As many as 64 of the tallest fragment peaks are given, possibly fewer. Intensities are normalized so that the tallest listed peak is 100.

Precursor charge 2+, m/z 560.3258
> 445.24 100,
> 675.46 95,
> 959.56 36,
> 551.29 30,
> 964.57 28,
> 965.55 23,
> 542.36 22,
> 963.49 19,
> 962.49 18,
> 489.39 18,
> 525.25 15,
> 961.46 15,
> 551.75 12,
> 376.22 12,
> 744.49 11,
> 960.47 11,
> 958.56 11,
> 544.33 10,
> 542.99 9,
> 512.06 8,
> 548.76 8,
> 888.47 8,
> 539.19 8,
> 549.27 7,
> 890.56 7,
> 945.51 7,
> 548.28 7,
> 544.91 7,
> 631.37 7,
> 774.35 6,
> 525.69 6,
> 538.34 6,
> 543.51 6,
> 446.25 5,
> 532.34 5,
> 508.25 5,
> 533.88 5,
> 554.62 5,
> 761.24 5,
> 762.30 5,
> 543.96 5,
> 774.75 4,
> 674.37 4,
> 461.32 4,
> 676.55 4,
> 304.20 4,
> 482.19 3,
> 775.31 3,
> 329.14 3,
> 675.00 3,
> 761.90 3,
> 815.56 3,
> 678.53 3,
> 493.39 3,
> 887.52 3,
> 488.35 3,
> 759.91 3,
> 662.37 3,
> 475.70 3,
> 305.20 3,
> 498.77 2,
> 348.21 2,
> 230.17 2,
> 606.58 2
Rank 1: [TMTpro]-ALADVNGR 99%
Mods: a TMTpro tag on the N-terminus
Elemental formula: C41[13C]7H83N13[15N]2O15
Calculated mass: 1118.6369 Da
Intensity explained: 47%
Bonds covered: 5 of 7
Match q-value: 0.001
Protein match: Uncharacterized protein (KY5_0846, A0A291Q316)
Location: 64-71
Precursor neutral mass: 1118.637 Da
Fragment matches: 445.24 -> y4, 631.37 -> y6 +AD, 744.49 -> y7 +L, 376.22 -> b1 +[TMTpro]-A, 489.39 -> b2 +L, 675.46 -> b4 +AD, 888.47 -> b6 +VN, 945.51 -> b7 +G, 329.14 -> y3-17, 542.36 -> b3-18, 348.21 -> a1, 461.32 -> a2, 532.34 -> a3, 551.29 -> precursor-18(2+), 446.25 -> y4 iso1, 676.55 -> b4 iso1

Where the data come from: Sample: Streptomyces formicae. Sample conditions: material: whole-cell biomass; medium: SFM agar; time: 5 days growth. The peptides come from proteins digested with trypsin. Run on Orbitrap Eclipse, fragmented with CID. The fragment scans are low resolution (about ±0.5 m/z).